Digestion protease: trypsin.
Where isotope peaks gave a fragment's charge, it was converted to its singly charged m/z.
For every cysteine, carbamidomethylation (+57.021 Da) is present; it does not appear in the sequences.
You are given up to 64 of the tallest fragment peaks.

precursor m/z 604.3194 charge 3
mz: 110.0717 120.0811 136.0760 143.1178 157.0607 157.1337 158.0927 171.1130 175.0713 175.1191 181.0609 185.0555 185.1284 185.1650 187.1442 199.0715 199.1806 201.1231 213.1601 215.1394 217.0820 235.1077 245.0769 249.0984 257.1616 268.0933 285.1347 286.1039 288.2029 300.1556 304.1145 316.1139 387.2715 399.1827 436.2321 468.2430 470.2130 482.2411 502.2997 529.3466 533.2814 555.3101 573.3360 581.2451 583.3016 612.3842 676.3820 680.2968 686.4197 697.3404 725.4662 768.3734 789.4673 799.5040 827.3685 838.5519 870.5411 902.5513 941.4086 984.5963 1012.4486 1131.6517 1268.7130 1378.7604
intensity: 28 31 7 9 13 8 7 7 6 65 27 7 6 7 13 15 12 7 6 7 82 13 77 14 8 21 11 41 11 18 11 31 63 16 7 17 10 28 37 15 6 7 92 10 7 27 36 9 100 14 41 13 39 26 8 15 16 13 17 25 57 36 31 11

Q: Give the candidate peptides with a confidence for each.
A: DEAVQHFNALLADLVR, very high, 99%

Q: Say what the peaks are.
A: 686.4197 [y6], 573.3360 [y5], 217.0820 [a2], 245.0769 [b2], 175.1191 [y1], 387.2715 [y3], 1012.4486 [b9], 502.2997 [y4], 1131.6517 [y10], 1268.7130 [y11], 316.1139 [b3], 120.0811 [F immonium], 110.0717 [H immonium], 799.5040 [y7], 300.1556 [int EAV], 941.4086 [b8], 870.5411 [y8], 1378.7604 [y12-H2O], 285.1347 [int HF], 470.2130 [int HFNA], 680.2968 [b6], 143.1178 [int AV-CO], 157.1337 [int AL-CO], 257.1616 [y2-NH3], 827.3685 [b7], 158.0927 [y1-NH3], 436.2321 [int AVQH], 171.1130 [int AV], 185.1650 [int LV-CO], 185.1284 [int AL], 213.1601 [int LV]